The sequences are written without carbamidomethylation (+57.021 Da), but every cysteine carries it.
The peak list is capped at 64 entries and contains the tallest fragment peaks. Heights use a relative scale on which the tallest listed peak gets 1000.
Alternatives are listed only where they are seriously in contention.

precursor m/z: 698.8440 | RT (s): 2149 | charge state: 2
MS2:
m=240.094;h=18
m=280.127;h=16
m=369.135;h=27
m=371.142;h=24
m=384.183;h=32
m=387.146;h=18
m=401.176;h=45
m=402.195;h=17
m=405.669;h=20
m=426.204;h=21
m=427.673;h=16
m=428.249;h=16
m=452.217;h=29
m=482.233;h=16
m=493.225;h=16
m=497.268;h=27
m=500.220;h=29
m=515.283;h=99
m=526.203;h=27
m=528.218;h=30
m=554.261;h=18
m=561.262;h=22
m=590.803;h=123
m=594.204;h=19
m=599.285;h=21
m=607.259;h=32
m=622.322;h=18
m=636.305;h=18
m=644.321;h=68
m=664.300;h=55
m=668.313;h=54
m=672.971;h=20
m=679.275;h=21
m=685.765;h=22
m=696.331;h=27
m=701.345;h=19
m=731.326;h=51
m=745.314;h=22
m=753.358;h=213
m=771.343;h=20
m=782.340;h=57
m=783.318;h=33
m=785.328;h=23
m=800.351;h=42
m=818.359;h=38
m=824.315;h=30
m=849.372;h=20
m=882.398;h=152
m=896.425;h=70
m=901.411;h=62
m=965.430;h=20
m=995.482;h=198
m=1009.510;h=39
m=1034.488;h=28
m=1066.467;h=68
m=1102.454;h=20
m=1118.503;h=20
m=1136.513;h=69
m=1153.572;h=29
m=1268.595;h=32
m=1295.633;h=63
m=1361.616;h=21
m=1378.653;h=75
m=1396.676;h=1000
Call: TDGKLEGPFSMSK
Confidence: high, 99%
Chemical formula: C60H97N15O21S
Share of listed intensity explained: 58%
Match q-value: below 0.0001
Observed mass: 1395.673 Da
Peaks accounted for:
y4 452.217
y5 599.285
y6 696.331
y7 753.358
y8 882.398
y9 995.482
y11^2 590.803
y12 1295.633
b4 402.195
b5 515.283
b6 644.321
b7 701.345
b4-H2O 384.183
b5-H2O 497.268
precursor 1396.676
internal GKLE 428.249

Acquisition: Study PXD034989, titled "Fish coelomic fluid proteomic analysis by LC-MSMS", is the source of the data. Cleaved with trypsin. Spectra were acquired on timsTOF Pro.